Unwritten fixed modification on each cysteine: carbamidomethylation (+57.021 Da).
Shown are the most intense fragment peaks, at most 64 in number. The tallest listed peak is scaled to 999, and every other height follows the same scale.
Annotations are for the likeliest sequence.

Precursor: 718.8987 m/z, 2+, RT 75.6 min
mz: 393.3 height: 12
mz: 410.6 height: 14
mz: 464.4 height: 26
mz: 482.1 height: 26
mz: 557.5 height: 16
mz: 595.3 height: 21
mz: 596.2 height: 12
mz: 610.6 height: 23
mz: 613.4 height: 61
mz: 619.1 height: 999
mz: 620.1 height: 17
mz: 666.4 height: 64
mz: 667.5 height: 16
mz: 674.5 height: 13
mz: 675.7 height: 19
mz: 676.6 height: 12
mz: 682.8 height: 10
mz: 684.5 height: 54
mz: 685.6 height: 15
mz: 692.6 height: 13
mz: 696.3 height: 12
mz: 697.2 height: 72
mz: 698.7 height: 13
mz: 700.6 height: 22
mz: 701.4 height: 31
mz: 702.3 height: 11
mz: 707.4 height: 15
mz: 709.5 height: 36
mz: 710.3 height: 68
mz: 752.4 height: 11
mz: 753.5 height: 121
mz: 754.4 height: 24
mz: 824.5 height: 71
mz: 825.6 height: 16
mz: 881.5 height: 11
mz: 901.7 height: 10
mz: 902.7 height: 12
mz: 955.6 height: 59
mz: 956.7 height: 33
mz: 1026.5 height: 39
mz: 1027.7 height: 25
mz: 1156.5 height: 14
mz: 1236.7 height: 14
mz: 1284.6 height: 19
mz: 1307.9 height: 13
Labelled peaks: 464.4 (b5-H2O); 595.3 (b6-H2O); 613.4 (b6); 619.1 (y11++); 666.4 (b7-H2O); 667.5 (b7-H2O isotope); 684.5 (b7); 685.6 (b7 isotope); 753.5 (y6); 754.4 (y6 isotope); 824.5 (y7); 825.6 (y7 isotope); 955.6 (y8); 956.7 (y8 isotope); 1026.5 (y9)
Candidates, best first: {"SIPLAMAPVFEQK[Label:13C(6)]": "99%"}
Chemical formula: C60[13C]6H107N15O18S | Monoisotopic mass: 1435.7841 Da | Error: -0.8 ppm | Matched intensity: 73% | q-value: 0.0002 | From protein: Coatomer subunit gamma-2 (Copg2, Q9QXK3) | Position in protein: 578-590 | Measured neutral mass: 1435.783 Da | Residues the ladder does not order: S1-I2, P3-L4, P8-K13

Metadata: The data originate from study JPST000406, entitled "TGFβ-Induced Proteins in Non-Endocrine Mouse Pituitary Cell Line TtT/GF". The sample was taken from Mus musculus. Sample conditions: strain: TtT/GF; material: cultured cells; silac mix: vehicle (light) and SB431542 TGFβ receptor I inhibitor (heavy); fraction: fraction 24. Proteins were digested with trypsin. Measurements were performed with LTQ Orbitrap as the instrument. Low-resolution MS/MS; allow 0.5 m/z on fragment masses.